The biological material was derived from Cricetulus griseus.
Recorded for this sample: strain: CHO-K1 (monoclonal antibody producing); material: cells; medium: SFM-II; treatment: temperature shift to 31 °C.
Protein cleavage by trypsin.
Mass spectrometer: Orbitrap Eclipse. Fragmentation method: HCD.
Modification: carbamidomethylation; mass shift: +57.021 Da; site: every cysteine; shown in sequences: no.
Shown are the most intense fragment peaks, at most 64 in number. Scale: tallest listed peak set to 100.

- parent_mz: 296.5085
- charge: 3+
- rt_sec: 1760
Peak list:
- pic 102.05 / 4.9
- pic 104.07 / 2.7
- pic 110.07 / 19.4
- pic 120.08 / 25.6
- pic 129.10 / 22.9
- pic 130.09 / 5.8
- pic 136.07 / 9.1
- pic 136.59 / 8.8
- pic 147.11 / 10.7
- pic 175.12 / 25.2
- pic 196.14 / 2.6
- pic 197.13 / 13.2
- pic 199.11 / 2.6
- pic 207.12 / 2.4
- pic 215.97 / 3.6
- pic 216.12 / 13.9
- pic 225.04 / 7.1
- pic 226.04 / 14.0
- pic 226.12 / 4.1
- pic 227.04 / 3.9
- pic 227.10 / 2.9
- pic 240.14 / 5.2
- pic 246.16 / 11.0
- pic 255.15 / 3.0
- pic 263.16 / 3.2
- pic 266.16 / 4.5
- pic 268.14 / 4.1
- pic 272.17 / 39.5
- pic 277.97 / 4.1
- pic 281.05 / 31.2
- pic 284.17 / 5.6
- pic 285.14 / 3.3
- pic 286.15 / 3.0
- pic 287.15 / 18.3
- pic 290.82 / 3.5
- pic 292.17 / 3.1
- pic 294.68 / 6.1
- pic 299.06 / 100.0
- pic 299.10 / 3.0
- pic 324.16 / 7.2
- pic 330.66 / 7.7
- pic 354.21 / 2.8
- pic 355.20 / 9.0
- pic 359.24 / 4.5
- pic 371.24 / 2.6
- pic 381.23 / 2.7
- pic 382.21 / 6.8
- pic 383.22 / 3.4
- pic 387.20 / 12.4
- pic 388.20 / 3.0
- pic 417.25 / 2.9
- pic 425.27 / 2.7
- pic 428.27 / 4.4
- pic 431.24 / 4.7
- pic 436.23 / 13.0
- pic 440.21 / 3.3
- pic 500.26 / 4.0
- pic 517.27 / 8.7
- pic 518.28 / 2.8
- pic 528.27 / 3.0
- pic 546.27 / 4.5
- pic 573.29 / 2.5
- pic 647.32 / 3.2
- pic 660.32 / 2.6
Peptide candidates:
1. YKAPGVPR: confident, 99%
PTMs: none
Formula: C41H66N12O10
Theoretical neutral mass: 886.5025 Da
Precursor mass error: +1.3 ppm
Intensity explained: 20%
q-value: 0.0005
Taxon: Cricetulus griseus
Precursor neutral mass: 886.504 Da
Order taken from the database: Y1-K2
Ion assignments: y_2 (272.17), y_1 (175.12), immonium Y (136.07), y_2^2+ (136.59), b_5 (517.27), y_4 (428.27), b_5-NH3 (500.26), y_5^2+ (263.16), b_2 (292.17), y_2-NH3 (255.15), y_3-NH3 (354.21), y_3 (371.24)